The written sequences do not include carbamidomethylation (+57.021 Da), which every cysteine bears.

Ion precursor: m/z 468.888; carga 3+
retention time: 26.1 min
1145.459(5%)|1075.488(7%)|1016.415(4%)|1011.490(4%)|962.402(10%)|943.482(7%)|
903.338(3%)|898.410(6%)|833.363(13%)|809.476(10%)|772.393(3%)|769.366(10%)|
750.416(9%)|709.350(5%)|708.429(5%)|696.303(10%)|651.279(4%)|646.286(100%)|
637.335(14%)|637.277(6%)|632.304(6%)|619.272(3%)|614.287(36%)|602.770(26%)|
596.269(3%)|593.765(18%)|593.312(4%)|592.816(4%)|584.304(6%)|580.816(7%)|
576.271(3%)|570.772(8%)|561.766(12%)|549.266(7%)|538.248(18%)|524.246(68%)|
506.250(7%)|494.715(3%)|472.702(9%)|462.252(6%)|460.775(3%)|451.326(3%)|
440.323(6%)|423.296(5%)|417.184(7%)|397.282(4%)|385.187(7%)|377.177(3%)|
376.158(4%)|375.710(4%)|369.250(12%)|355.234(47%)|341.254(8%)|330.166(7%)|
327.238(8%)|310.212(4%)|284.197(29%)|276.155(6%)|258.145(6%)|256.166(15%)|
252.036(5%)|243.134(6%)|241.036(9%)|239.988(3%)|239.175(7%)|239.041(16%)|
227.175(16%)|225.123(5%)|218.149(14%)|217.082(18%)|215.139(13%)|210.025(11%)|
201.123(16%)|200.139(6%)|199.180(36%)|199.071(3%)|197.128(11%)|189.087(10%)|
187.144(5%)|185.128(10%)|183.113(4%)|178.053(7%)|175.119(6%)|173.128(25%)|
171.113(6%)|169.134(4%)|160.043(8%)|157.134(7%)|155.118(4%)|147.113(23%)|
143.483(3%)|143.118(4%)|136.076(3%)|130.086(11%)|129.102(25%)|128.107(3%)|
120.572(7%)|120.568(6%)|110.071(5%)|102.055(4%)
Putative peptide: LSELEHM(ox)CLEK 99%
Modified residues: oxidation on M7 | Chemical formula: C58H97N15O21S2 | Calculated monoisotopic mass: 1403.6425 Da | Explained intensity: 43% | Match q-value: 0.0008 | Protein's organism: Caenorhabditis elegans
Peak labels:
y1 147.113
y2 276.155
y4 549.266
y5 696.303
y6 833.363
y6++ 417.184
y7 962.402
y8 1075.488
y8++ 538.248
y9++ 602.770
y10++ 646.286
b2 201.123
b3 330.166
b6 709.350
b8 1016.415
y1-H2O 129.102
y1-NH3 130.086
y2-H2O 258.145
y5-CH4SO 632.304
y6-CH4SO 769.366
y6-CH4SO++ 385.187
y7-CH4SO 898.410
y7-H2O++ 472.702
y8-CH4SO 1011.490
y8-CH4SO++ 506.250
y9-CH4SO++ 570.772
y9-H2O++ 593.765
y10-CH4SO++ 614.287
y10-H2O++ 637.277
b2-H2O 183.113
a2 173.128
E immonium 102.055
H immonium 110.071

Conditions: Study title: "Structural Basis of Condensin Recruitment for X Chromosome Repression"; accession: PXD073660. Biological source: Caenorhabditis elegans. Experimental condition: treatment: BS3 cross-linking; dose: 0.5 mM BS3; extract: in-gel trypsin digest of cross-linked bands. The peptides result from digestion with trypsin. The measurements were made on Orbitrap Ascend.